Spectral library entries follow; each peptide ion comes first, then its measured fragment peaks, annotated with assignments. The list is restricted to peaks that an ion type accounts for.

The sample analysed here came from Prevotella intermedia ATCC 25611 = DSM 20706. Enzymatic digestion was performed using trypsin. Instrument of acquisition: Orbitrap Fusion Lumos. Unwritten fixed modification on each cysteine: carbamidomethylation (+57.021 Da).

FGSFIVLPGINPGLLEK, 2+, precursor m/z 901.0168
120.08; 13 "imm F",
147.11; 4 "y1",
205.10; 7 "b2",
213.16; 5 "internal IV",
233.16; 5 "internal FI-CO",
235.11; 6 "internal SF",
261.16; 9 "internal FI",
268.17; 11 "internal LPG",
274.12; 18 "b3-H2O",
292.13; 23 "b3",
330.18; 4 "internal SFI-H2O",
348.19; 5 "internal SFI",
360.23; 6 "internal FIV",
381.25; 6 "internal LPGI",
382.21; 21 "internal PGIN",
389.24; 5 "y3",
405.21; 13 "internal GSFI",
411.20; 15 "a4",
421.19; 12 "b4-H2O",
439.20; 10 "b4",
479.26; 9 "internal PGINP",
510.29; 6 "internal PGLLE",
519.30; 4 "y10^2",
524.29; 13 "a5",
534.27; 6 "b5-H2O",
552.28; 8 "b5",
623.35; 6 "a6",
633.34; 10 "b6-H2O",
638.39; 6 "y6-H2O",
651.35; 6 "b6",
656.40; 62 "y6",
753.41; 4 "y7-NH3",
770.44; 19 "y7",
940.55; 6 "y9",
1020.57; 5 "y10-NH3",
1037.60; 100 "y10",
1150.68; 27 "y11",
1249.75; 15 "y12"
How sure: 99%

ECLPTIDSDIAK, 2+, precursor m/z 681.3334
102.05; 6 "a1",
129.10; 14 "y1-H2O",
147.11; 11 "y1",
171.11; 10 "internal PT-CO",
181.10; 5 "internal PT-H2O",
199.11; 10 "internal PT",
218.15; 14 "y2",
262.08; 7 "a2",
272.07; 44 "b2-H2O",
290.08; 66 "b2",
294.18; 5 "internal LPT-H2O",
312.19; 4 "internal LPT",
331.23; 9 "y3",
385.15; 7 "b3-H2O",
403.16; 5 "b3",
427.22; 13 "internal PTID",
431.18; 5 "internal IDSD",
480.25; 22 "y9^2",
533.29; 19 "y5",
629.28; 28 "internal PTIDSD",
648.32; 20 "y6",
761.40; 17 "y7",
862.45; 19 "y8",
941.49; 5 "y9-H2O",
959.50; 100 "y9",
1072.59; 10 "y10",
1073.59; 10 "y10+i"
How sure: 99%

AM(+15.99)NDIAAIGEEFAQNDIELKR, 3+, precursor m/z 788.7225
120.08; 45 "imm F",
155.08; 24 "b2-CH4SO",
175.12; 45 "y1",
187.07; 32 "internal GE",
215.14; 94 "internal IE-CO",
219.08; 65 "b2",
230.08; 34 "internal ND",
243.13; 63 "internal IE",
256.17; 23 "internal IAA",
300.16; 23 "internal DIA",
316.11; 29 "internal GEE",
333.12; 20 "b3",
343.16; 44 "internal NDI",
371.19; 23 "internal DIAA",
377.11; 23 "internal M(+15.99)ND",
414.20; 27 "internal NDIA",
416.30; 37 "y3",
448.15; 62 "b4",
545.34; 33 "y4",
658.43; 47 "y5",
773.45; 26 "y6",
774.89; 53 "y13^2",
831.43; 32 "y14^2",
866.95; 21 "y15^2",
867.45; 26 "y15^2+i",
887.50; 78 "y7",
902.47; 45 "y16^2",
902.97; 55 "y16^2+i",
998.53; 26 "y8-NH3",
1015.55; 69 "y8",
1086.59; 100 "y9",
1233.66; 67 "y10",
1362.70; 41 "y11",
1491.75; 24 "y12",
1492.75; 24 "y12+i",
1548.77; 81 "y13",
1661.85; 22 "y14"
How sure: 99%